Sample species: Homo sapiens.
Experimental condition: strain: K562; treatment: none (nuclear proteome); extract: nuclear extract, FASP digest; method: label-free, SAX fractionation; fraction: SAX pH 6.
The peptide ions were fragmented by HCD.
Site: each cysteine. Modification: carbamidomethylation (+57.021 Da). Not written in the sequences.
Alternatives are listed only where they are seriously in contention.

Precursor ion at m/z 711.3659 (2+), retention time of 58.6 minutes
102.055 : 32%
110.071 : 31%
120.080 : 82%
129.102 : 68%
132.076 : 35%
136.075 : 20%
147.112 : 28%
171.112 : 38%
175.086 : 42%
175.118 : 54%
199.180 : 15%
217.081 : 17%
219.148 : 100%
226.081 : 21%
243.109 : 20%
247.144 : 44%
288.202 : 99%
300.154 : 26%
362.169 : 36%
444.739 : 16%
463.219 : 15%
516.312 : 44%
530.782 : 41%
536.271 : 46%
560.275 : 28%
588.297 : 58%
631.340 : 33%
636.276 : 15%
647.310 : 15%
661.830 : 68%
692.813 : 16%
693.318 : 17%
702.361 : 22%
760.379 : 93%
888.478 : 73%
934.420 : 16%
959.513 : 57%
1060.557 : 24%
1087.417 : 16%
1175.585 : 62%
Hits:
1) VFDTAKEDVELR (confidence 99%)
PTMs: none
Formula: C62H100N16O22
Theoretical neutral mass: 1420.7198 Da
Precursor error: -1.8 ppm
Share of listed intensity explained: 67%
Bond coverage: 10 of 11
Protein: Ribosomal oxygenase 2 (RIOX2, Q8IUF8)
Organism: Homo sapiens
Stretches of unproven order: V9-E10
Assignments: 102.055 Imm-E, 120.080 Imm-F, 175.118 y1, 217.081 DT internal, 219.148 a2, 247.144 b2, 288.202 y2, 362.169 b3, 444.739 y7^2, 463.219 b4, 516.312 y4, 530.782 y9^2, 588.297 y10^2, 631.340 y5, 661.830 y11^2, 702.361 precursor-18^2, 760.379 y6, 888.478 y7, 959.513 y8, 1060.557 y9, 1175.585 y10